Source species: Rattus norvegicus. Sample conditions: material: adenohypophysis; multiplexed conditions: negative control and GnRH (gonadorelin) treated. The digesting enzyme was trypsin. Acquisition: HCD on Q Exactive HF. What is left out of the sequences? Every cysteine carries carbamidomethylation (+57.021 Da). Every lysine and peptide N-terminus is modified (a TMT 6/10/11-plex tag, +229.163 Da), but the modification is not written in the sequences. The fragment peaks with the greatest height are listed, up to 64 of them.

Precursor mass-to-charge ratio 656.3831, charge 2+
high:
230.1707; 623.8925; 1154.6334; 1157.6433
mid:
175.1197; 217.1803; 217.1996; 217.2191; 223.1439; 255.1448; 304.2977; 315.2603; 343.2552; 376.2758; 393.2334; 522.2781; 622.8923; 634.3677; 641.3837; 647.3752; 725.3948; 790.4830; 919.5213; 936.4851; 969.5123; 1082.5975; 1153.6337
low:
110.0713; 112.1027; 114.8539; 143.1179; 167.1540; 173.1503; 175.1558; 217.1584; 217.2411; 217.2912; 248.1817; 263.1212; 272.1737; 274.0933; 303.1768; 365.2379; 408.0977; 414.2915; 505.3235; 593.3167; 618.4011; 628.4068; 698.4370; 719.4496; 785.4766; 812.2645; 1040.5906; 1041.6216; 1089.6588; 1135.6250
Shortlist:
  YEATLEK (confidence 0.99)
Elemental formula: C54[13C]8H100N10[15N]2O18
Error: +2.2 ppm
Bond coverage: 6 of 6
Source protein: Albumin (Alb, P02770)
Protein positions: 377-383
Organism: Rattus norvegicus
Neutral mass: 1310.752 Da
Order not shown by the fragments: none
Interpreted peaks: 230.17 is cleaved tag; 365.24 is a1; 376.28 is y1; 393.23 is b1; 505.32 is y2; 522.28 is b2; 593.32 is b3; 618.40 is y3; 647.38 is precursor-H2O++; 719.45 is y4; 790.48 is y5; 919.52 is y6; 936.49 is b6